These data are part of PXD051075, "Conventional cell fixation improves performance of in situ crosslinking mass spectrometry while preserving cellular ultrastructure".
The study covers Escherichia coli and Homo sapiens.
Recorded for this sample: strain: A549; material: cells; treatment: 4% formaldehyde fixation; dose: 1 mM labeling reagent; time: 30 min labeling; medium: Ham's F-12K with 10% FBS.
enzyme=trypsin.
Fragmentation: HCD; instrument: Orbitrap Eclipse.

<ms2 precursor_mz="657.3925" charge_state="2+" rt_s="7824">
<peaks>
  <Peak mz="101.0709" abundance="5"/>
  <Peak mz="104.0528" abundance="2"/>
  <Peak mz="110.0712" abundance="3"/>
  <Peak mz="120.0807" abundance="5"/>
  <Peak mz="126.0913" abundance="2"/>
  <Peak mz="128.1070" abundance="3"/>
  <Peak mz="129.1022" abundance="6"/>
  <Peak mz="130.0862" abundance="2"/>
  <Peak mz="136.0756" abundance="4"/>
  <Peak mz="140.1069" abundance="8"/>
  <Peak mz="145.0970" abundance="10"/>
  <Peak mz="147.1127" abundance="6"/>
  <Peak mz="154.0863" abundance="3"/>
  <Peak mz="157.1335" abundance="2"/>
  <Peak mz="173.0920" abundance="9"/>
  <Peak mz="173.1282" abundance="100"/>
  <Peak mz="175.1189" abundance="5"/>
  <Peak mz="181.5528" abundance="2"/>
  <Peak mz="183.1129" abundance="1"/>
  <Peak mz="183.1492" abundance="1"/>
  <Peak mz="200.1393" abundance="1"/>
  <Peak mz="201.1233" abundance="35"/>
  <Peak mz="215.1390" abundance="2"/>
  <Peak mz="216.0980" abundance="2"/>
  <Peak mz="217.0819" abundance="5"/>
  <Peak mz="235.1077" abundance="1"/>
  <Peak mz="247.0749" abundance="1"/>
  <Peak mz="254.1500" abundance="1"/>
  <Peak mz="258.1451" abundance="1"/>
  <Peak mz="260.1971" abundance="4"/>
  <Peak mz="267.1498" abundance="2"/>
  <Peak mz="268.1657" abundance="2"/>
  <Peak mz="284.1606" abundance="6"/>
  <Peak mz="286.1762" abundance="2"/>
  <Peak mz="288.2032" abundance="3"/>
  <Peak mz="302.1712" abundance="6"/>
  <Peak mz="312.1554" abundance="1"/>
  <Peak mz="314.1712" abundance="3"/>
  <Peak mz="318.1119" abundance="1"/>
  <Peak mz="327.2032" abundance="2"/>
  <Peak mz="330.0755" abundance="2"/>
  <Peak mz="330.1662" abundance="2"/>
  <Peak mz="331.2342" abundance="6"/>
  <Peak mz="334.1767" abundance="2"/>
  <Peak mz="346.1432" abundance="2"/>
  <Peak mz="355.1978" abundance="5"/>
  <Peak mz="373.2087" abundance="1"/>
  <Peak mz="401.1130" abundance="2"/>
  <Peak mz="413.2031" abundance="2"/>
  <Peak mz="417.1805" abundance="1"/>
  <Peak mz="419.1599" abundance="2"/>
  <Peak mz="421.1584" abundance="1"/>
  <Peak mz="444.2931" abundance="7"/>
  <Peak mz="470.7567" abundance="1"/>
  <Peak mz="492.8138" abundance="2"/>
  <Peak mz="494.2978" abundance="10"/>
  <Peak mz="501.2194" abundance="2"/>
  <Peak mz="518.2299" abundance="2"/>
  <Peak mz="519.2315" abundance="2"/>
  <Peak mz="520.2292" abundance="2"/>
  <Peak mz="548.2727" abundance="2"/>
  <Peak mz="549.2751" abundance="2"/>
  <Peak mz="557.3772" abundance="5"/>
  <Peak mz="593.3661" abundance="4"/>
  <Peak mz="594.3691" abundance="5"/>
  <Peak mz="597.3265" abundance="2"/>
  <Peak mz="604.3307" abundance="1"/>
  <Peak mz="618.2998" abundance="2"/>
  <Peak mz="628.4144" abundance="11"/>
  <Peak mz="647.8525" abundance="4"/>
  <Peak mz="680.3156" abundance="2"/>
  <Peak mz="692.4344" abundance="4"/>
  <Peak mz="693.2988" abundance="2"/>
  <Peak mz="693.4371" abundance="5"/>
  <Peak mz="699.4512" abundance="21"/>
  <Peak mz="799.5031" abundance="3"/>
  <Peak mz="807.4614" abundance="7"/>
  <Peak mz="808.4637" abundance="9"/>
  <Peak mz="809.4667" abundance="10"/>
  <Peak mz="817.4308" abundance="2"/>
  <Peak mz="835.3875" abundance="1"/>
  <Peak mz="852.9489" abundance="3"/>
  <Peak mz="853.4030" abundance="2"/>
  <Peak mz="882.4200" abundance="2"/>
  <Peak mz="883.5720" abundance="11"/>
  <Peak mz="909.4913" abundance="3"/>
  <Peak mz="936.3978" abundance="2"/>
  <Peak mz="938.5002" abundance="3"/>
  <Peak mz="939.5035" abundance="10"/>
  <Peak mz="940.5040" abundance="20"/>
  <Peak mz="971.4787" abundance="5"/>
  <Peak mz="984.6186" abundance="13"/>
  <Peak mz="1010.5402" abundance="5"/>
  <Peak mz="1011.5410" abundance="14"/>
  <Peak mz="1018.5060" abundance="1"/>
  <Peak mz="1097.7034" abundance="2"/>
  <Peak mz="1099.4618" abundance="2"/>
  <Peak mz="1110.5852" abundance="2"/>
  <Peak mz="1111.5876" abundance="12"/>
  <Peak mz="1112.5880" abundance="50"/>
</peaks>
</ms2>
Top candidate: TDITK[Propionyl]AALGVLR
Assignment confidence: 0.90
Matched intensity: 17% | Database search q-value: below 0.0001 | Protein match: NADPH:adrenodoxin oxidoreductase, mitochondrial (FDXR, P22570) | Location: 205-216 | Protein's organism: Homo sapiens | Order not fixed by the main ion series: T1-D2, G9-V10
Annotated peaks: 699.4512 -> y7, 984.6186 -> y9, 883.5720 -> y8, 628.4144 -> y6, 444.2931 -> y4, 302.1712 -> a3, 557.3772 -> y5, 217.0819 -> b2, 175.1189 -> y1, 288.2032 -> y2, 492.8138 -> y9²⁺, 330.1662 -> b3, 413.2031 -> b4-H2O, 597.3265 -> b5-H2O, 1097.7034 -> y10, 312.1554 -> b3-H2O